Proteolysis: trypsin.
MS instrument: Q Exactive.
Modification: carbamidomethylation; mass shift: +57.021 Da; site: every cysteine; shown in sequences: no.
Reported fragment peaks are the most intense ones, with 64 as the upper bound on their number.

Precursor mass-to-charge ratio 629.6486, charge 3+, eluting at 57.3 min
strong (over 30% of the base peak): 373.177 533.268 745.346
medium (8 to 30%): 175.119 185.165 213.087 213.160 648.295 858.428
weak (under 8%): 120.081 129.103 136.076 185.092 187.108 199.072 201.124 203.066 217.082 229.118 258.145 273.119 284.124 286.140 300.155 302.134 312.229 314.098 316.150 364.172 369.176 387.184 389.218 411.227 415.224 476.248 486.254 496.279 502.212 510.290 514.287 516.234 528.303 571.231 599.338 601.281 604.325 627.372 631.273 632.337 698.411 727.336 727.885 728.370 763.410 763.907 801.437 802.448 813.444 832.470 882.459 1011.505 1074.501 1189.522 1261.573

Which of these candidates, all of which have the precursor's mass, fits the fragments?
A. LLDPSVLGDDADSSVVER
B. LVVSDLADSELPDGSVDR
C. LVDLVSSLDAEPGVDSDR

Best fit: B
Matched b and y ions stand at 1 for A, 16 for B and 6 for C.

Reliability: almost certain
Interpreted peaks: y1 = 175.119; int PD-CO = 185.092; a2 = 185.165; int VS = 187.108; int SE-H2O = 199.072; int DL-CO = 201.124; int SD = 203.066; int PD = 213.087; b2 = 213.160; int SE = 217.082; int DL = 229.118; y2-NH3 = 273.119; int VSD-H2O = 284.124; int DLA = 300.155; int VSD = 302.134; b3 = 312.229; int SDL = 316.150; y7-H2O++ = 364.172; y7++ = 373.177; int SDLA = 387.184; y3 = 389.218; int VSDL = 415.224; y4 = 476.248; b5-H2O = 496.279; b5 = 514.287; y5 = 533.268; int PDGSVD = 571.231; b6 = 627.372; y6-NH3 = 631.273; y6 = 648.295; b7 = 698.411; y7-H2O = 727.336; y7 = 745.346; b8 = 813.444; y8 = 858.428; b9-H2O = 882.459; b10-H2O = 1011.505; y10 = 1074.501; y11 = 1189.522